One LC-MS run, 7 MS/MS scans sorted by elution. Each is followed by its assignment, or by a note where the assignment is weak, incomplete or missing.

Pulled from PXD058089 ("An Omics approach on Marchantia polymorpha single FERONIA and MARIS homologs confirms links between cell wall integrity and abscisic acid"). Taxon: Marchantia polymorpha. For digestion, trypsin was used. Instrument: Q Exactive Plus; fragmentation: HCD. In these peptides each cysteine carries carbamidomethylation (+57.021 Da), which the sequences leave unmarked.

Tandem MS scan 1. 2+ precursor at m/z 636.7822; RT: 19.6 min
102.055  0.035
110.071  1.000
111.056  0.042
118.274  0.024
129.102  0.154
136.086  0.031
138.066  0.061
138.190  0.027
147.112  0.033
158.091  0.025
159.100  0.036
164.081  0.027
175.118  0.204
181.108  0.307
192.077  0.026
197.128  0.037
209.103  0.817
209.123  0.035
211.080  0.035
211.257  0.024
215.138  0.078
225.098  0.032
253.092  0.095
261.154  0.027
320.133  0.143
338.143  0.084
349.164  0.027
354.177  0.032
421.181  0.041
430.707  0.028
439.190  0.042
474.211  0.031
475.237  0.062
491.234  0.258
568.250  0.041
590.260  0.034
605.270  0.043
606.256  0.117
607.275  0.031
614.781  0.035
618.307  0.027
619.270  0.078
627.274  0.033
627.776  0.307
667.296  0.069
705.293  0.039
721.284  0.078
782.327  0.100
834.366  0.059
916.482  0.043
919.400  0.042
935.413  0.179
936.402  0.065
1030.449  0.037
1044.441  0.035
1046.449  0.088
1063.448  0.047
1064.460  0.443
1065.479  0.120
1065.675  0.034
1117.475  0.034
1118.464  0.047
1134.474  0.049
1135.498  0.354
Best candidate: no peptide assigned

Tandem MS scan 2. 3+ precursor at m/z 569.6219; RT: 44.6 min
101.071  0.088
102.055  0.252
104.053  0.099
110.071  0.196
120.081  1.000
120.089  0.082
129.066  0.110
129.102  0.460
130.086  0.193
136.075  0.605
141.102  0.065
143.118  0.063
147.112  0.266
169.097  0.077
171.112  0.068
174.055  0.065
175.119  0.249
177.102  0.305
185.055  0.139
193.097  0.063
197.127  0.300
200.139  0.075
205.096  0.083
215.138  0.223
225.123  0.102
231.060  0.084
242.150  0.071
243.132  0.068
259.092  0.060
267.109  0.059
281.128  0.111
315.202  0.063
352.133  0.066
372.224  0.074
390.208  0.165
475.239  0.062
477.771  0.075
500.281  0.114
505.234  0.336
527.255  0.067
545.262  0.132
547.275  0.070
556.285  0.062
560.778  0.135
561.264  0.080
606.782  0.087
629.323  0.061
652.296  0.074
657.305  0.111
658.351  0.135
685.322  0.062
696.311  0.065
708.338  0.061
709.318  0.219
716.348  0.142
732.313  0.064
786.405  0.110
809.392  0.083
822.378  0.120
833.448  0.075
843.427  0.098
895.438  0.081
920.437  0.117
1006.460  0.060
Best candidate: VRDSSLQGFSEGAGPAK as its M+1 isotope
Match probability: 99%
Interpreted peaks:
120.081,b2-NH3²⁺
129.102,y1-H2O
177.102,b3-H2O²⁺
147.112,y1
102.055,immonium E
130.086,y1-NH3
716.348,y8
658.351,b6
545.262,b5
920.437,y10
500.281,y6
786.405,b7
843.427,b8
101.071,immonium Q
200.139,y2-H2O
372.224,y4
527.255,b5-H2O
315.202,y3
629.323,y7

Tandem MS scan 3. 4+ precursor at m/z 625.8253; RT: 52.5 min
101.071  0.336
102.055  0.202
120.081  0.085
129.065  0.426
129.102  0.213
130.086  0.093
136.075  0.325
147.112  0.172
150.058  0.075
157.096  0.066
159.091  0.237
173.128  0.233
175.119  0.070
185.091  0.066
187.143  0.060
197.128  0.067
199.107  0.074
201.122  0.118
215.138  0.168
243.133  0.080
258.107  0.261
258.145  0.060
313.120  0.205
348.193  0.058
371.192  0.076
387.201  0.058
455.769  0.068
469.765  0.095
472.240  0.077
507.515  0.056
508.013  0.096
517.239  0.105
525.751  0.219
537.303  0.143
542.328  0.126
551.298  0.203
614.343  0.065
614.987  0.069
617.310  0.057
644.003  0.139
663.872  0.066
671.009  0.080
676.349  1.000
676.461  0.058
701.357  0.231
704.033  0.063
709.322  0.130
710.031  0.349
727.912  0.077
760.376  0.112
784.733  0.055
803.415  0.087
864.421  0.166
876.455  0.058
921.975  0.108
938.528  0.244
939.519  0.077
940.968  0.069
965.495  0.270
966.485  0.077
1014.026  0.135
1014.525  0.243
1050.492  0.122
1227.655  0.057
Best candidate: GAELTPSGSEDKVSEQQRPLLEK as its M+2 isotope
Match probability: 90%
Interpreted peaks:
676.349,y18³⁺
129.065,b2
710.031,y19³⁺
101.071,a2
965.495,y17²⁺
258.107,b3
1014.525,y18²⁺+i
129.102,y1-H2O
102.055,immonium E
147.112,y1
215.138,internal LT
644.003,y17³⁺
1014.026,y18²⁺
921.975,y16²⁺
130.086,y1-NH3
243.133,internal EL
727.912,y12²⁺
472.240,b5
371.192,b4
199.107,internal TP
614.987,y16³⁺
197.128,internal LT-H2O
663.872,y11²⁺
185.091,internal PS
157.096,internal PS-CO
614.343,y10²⁺
258.145,y2-H2O
187.143,internal LT-CO
1227.655,y10
784.733,b22³⁺

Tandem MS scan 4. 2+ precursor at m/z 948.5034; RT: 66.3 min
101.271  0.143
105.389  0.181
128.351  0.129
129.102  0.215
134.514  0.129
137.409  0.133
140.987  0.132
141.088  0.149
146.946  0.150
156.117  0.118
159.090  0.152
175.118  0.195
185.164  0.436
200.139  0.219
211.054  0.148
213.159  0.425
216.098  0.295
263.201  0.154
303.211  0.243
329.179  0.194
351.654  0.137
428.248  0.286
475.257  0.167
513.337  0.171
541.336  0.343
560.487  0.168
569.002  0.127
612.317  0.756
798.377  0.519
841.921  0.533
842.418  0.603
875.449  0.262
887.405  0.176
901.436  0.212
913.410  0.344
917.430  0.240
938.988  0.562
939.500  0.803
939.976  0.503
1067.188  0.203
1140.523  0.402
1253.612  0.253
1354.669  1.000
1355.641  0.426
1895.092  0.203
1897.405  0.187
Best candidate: LVTNITLNLDADHGDRK as its M+1 isotope
Match probability: 99%
Interpreted peaks:
1354.669,y12
939.500,precursor-NH3²⁺
612.317,y5
842.418,y15²⁺+i
938.988,precursor-H2O²⁺
841.921,y15²⁺
798.377,y7
185.164,a2
213.159,b2
1140.523,y10
913.410,y8
541.336,b5
216.098,internal TN
428.248,b4
1253.612,y11
303.211,y2
129.102,y1-H2O
329.179,internal TNI
513.337,a5
475.257,y4

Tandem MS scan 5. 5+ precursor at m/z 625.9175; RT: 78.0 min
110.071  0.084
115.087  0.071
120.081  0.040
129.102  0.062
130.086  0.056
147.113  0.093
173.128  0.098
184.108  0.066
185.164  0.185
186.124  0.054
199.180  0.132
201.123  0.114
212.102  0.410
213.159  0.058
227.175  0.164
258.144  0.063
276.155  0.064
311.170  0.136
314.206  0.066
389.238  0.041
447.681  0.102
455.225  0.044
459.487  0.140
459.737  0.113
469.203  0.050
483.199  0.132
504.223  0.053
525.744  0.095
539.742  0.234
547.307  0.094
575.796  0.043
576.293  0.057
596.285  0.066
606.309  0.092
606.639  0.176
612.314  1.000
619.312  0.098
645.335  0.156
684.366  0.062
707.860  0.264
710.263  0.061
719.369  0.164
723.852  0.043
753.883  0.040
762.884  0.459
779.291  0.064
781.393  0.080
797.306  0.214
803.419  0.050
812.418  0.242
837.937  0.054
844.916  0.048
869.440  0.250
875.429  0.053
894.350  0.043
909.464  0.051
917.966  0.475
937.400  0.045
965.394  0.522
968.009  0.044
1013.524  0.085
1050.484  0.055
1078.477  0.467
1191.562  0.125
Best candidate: AAEEHGDSPALIVPNVSSLSHSELHSAIEK as its M+1 isotope
Match probability: 99%
Interpreted peaks:
612.314,y17³⁺
965.394,b10
917.966,y17²⁺
1078.477,b11
762.884,y14²⁺
212.102,internal PN
869.440,y16²⁺
812.418,y15²⁺
539.742,b11²⁺
797.306,b8
185.164,internal IV-CO
227.175,internal LI
719.369,y13²⁺
645.335,y18³⁺
311.170,internal VPN
483.199,b10²⁺
199.180,internal LI-CO
1191.562,b12
201.123,internal SL
447.681,b9²⁺
173.128,internal SL-CO
619.312,y11²⁺
547.307,y5
147.113,y1
1013.524,y9
110.071,immonium H
115.087,a2
596.285,b12²⁺
184.108,internal PN-CO
276.155,y2
779.291,b8-H2O
258.144,y2-H2O
129.102,y1-H2O
684.366,y6
213.159,internal IV
576.293,y10²⁺+i
130.086,y1-NH3
1050.484,a11
909.464,y8-NH3
803.419,y15-H2O²⁺
937.400,a10
575.796,y10²⁺
894.350,b9
389.238,y3
753.883,y14-H2O²⁺

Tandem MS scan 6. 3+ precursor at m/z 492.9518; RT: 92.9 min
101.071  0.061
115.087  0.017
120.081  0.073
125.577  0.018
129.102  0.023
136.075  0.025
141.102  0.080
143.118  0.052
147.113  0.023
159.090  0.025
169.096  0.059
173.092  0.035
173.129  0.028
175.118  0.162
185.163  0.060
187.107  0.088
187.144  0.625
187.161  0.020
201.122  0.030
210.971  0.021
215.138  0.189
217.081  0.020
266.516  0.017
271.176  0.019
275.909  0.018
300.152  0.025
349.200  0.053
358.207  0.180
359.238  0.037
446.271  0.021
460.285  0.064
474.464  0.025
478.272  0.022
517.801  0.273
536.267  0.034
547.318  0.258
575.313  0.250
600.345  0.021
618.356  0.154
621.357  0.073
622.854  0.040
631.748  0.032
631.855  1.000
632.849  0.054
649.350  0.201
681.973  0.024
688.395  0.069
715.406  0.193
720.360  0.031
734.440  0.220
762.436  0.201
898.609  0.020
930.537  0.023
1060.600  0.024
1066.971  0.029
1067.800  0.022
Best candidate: TLLDALIPASTALR plus a sodium ion in place of a proton (+21.982 Da), site not determined
Match probability: 90%
Interpreted peaks:
631.855,y12²⁺
187.144,a2
547.318,y5
575.313,y11²⁺
734.440,a7
649.350,b6
762.436,b7
715.406,y7
215.138,b2
358.207,y7²⁺
175.118,y1
618.356,y6
141.102,internal PA-CO
621.357,a6
688.395,y13²⁺
460.285,y4
169.096,internal PA
349.200,y7-H2O²⁺
622.854,y12-H2O²⁺
359.238,y3
173.092,internal TA
536.267,b5
600.345,y6-H2O
271.176,y2-NH3

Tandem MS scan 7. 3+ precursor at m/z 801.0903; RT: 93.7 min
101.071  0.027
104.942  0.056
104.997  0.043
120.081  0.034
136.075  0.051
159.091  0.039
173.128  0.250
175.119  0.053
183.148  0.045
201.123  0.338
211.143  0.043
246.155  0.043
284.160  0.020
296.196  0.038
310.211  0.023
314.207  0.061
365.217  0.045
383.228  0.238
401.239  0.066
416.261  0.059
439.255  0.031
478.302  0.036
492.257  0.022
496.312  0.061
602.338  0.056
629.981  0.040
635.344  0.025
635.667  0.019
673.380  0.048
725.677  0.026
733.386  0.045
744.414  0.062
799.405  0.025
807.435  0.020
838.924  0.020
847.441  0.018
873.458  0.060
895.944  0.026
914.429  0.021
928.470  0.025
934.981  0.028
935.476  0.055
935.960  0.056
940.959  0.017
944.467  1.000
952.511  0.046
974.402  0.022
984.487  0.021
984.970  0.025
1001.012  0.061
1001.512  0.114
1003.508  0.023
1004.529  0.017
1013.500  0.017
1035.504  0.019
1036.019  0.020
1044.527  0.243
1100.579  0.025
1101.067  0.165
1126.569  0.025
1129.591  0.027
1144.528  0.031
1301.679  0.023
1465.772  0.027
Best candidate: TVISIPNGPSELAVQEAAWGLAR plus a sodium ion in place of a proton (+21.982 Da), site not determined
Match probability: 90%
Interpreted peaks:
944.467,y18²⁺
201.123,b2
173.128,a2
1044.527,y20²⁺
383.228,b4-H2O
1101.067,y21²⁺
1001.512,y9
401.239,b4
744.414,y7
1001.012,y19²⁺
496.312,b5-H2O
314.207,b3
873.458,y8
416.261,y4
935.960,y18-NH3²⁺
602.338,y5
175.119,y1
673.380,y6
183.148,internal IP-CO
211.143,internal IP
246.155,y2
159.091,immonium W
296.196,b3-H2O
101.071,immonium Q
895.944,y17²⁺
1100.579,y10
1301.679,b13
492.257,y9-H2O²⁺
984.487,y9-NH3
838.924,y16²⁺
1036.019,y20-NH3²⁺